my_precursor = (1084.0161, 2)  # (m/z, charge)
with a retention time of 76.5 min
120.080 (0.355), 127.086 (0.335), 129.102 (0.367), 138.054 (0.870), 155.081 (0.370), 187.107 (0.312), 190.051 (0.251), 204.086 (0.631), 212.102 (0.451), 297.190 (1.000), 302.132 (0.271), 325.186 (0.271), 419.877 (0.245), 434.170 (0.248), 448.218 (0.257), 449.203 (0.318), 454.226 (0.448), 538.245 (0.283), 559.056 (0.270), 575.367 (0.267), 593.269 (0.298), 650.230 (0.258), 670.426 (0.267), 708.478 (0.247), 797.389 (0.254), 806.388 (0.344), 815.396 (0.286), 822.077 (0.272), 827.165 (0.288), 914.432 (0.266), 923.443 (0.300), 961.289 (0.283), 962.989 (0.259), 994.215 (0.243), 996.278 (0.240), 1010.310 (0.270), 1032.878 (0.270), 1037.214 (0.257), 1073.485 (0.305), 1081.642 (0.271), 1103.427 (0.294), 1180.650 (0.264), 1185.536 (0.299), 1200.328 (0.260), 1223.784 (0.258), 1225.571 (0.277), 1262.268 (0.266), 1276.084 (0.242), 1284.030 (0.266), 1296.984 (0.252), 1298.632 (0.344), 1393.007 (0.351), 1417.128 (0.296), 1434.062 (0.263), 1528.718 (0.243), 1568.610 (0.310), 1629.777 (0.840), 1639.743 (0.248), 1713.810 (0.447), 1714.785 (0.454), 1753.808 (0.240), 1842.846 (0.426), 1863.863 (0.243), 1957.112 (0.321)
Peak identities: 538.245 = y5, 1225.571 = y11, 1528.718 = y14, 1713.810 = y16, 1842.846 = y17, 155.081 = b2, 212.102 = b3, 325.186 = b4, 454.226 = b5, 1298.632 = b13, 1629.777 = b16, 815.396 = b16²⁺, 1863.863 = b18, 1639.743 = y15-NH3, 806.388 = b16-H2O²⁺, 923.443 = b18-H2O²⁺, 127.086 = a2, 297.190 = a4, 302.132 = internal EAT, 449.203 = internal FSVD, 120.080 = imm. F
Candidate: GPGIEGQGVFREATTEFSVDA
How sure: strong, 90%
Mods: none
Mass error: -2.4 ppm
Matched intensity: 39%
Cleavages seen: 9 of 20
From protein: Filamin-A (FLNA, P21333)
Residues: 1262-1282
Organism: Homo sapiens
Measured neutral mass: 2166.018 Da
Order taken from the database: G1-P2, G6-Q7, G8-F10, R11-A13, T14-E16, F17-S18, V19-A21

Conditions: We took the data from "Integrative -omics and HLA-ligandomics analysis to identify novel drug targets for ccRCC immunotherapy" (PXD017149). Sample source (organism): Homo sapiens. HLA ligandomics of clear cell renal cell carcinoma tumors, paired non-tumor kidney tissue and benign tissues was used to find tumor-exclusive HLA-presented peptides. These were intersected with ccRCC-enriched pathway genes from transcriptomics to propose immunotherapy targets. The sample: material: tumor tissue; clinical group: clear cell renal cell carcinoma; extract: HLA class II peptides (Tü39 and L243 immunoprecipitation). Digestion protocol: none (no protease). Fragmentation by HCD; spectra measured on LTQ Orbitrap.